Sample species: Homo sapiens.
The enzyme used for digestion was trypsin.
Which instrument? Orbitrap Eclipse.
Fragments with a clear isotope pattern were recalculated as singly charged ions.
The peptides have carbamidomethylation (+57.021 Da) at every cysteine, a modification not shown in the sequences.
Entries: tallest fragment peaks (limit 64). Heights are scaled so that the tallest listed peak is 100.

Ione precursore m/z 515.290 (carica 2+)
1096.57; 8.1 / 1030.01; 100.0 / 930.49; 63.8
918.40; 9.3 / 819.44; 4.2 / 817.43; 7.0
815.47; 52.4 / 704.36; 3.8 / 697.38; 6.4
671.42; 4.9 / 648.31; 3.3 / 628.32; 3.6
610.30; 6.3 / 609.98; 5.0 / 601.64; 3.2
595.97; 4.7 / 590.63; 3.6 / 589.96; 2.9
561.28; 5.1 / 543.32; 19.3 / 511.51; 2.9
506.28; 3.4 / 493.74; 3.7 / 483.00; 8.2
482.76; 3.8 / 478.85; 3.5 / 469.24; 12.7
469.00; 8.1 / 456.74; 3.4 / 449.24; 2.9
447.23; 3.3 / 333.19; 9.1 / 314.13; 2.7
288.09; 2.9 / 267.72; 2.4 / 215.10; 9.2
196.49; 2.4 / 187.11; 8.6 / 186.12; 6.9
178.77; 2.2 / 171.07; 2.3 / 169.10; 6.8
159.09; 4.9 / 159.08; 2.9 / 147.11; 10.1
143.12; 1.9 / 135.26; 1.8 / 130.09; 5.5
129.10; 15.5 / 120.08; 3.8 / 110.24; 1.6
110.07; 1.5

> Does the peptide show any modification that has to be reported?
Nope.

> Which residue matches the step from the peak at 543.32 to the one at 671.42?
Taking the difference yields 128.10, in agreement with lysine (K), residue mass 128.09.

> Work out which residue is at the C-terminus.
Residue: lysine (K).

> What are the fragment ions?
mz,ion
129.10,y1-H2O
130.09,y1-NH3
147.11,y1
159.09,W immonium
187.11,a2
215.10,b2
333.19,y2
506.28,p-H2O²⁺
543.32,y4
671.42,y5
697.38,b7
815.47,y7
930.49,y8

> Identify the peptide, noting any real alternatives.
1. VDGSKPIWK 99%